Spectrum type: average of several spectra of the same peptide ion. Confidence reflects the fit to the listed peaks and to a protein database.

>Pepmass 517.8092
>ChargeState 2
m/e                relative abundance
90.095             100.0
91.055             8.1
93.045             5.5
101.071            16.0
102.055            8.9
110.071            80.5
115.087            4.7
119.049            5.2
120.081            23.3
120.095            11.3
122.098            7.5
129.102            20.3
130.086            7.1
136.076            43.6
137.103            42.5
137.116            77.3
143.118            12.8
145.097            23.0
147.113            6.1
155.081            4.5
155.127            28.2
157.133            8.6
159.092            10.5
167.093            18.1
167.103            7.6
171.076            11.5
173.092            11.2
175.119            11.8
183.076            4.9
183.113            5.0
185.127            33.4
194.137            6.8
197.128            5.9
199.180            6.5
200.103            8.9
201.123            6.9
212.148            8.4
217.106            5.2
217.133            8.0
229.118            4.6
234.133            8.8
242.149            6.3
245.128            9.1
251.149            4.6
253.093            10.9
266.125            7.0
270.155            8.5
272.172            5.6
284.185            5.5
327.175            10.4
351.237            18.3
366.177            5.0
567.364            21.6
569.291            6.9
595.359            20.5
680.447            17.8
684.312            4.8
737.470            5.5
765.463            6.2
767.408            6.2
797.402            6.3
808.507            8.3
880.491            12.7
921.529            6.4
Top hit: IAR[Label:13C(6)15N(4)]PFIGDK[Label:13C(6)15N(2)]
Assignment confidence: 99%
Formula: C35[13C]12H77N7[15N]6O12 | Calculated mass: 1033.6039 Da | Share of listed intensity explained: 30% | Species: Escherichia coli
Fragment annotation: {"y1 +K[Label:13C(6)15N(2)]": 155.127, "y2 +D": 270.155, "y3 +G": 327.175, "y8": 921.529, "b2 +IA": 185.127, "b3 +R[Label:13C(6)15N(4)]": 351.237, "b5 +PF": 595.359, "b7 +IG": 765.463, "b8 +D": 880.491, "y1-H2O": 137.116, "a2": 157.133, "a5": 567.364, "a7": 737.470, "immonium F": 120.081}

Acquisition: Sample source (organism): Escherichia coli. Ions fragmented via HCD.